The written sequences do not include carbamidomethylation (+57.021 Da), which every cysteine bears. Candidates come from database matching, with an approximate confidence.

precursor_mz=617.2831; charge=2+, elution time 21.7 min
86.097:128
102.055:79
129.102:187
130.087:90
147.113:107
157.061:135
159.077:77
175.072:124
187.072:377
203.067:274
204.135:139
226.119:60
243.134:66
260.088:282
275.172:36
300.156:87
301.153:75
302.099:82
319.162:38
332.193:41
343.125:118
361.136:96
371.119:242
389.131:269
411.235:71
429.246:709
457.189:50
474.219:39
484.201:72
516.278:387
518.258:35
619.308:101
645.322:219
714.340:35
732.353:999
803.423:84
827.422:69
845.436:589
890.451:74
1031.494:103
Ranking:
1) SN(+0.98)GELSESPGAGK - confident
Mods: deamidation on N2
Calculated monoisotopic mass: 1232.5521 Da
Share of listed intensity explained: 88%
Protein's organism: Homo sapiens
Fragment annotation: 147.113 is y1 +K, 204.135 is y2 +G, 275.172 is y3 +A, 332.193 is y4 +G, 429.246 is y5 +P, 516.278 is y6 +S, 645.322 is y7 +E, 732.353 is y8 +S, 845.436 is y9 +L, 1031.494 is y11 +GE, 203.067 is b2 +SN(+0.98), 260.088 is b3 +G, 389.131 is b4 +E, 129.102 is y1-18, 130.087 is y1-17, 714.340 is y8-18, 827.422 is y9-18, 371.119 is b4-18, 484.201 is b5-18, 175.072 is a2, 361.136 is a4, 159.077 is int GE-28, 187.072 is int GE, 226.119 is int PGA, 243.134 is int EL, 300.156 is int GEL, 302.099 is int N(+0.98)GE, 86.097 is imm. L/I, 102.055 is imm. E

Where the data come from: Biological source: Homo sapiens. Experimental condition: strain: U2OS; treatment: untreated; time: 0 h; extract: His10-SUMO-2 conjugate purification (denaturing). The protease here was trypsin. Fragmentation type: HCD.